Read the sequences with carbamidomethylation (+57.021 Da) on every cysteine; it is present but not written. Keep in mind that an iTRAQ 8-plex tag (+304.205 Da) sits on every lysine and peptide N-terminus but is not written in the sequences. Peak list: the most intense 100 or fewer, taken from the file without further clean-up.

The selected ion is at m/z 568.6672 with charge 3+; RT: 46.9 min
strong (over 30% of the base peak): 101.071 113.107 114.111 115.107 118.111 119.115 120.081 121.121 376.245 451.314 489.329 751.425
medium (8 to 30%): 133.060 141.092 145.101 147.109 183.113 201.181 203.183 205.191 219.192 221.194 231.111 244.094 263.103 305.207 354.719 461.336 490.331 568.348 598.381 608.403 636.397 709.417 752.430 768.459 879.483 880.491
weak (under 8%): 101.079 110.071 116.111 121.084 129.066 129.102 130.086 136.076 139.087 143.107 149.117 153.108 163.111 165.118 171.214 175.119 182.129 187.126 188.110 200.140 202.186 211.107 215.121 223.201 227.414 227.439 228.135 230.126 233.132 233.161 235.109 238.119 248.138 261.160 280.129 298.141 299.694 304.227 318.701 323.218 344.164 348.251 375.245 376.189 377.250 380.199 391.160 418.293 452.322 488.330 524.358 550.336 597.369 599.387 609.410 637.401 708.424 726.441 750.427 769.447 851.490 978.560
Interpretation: ALFDQVQFK (99%)
Error: -4.1 ppm
Explained intensity: 64%
Neutral mass: 1702.980 Da
Residues the ladder does not order: none
Peak assignments:
| m/z | ion |
|---|---|
| 376.245 | b1+ |
| 489.329 | b2+ |
| 114.111 | reporter |
| 115.107 | reporter |
| 118.111 | reporter |
| 119.115 | reporter |
| 451.314 | y1+ |
| 121.121 | reporter |
| 751.425 | b4+ |
| 113.107 | reporter |
| 101.071 | imm. Q |
| 879.483 | b5+ |
| 598.381 | y2+ |
| 636.397 | b3+ |
| 263.103 | FD internal |
| 709.417 | y3-NH3+ |
| 461.336 | a2+ |
| 305.207 | tag ion |
| 752.430 | b4+ isotope |
| 490.331 | b2+ isotope |
| 608.403 | a3+ |
| 880.491 | b5+ isotope |
| 726.441 | y3+ |
| 377.250 | b1+ isotope |
| 348.251 | a1+ |
| 851.490 | a5+ |
| 391.160 | FDQ internal |
| 452.322 | y1+ isotope |
| 599.387 | y2+ isotope |
| 708.424 | y3-H2O+ |
| 637.401 | b3+ isotope |
| 261.160 | LF internal |
| 233.161 | LF-CO internal |
| 978.560 | b6+ |
| 299.694 | y2++ |
| 609.410 | a3+ isotope |
| 116.111 | reporter |

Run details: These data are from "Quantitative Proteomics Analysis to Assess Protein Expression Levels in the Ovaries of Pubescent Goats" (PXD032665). Sampled organism(s): Capra hircus. The sample: strain: Anhui white goat; material: ovary; itraq mix: prepubertal and pubertal ovaries. The protease used was trypsin. Acquisition was done on Q Exactive HF.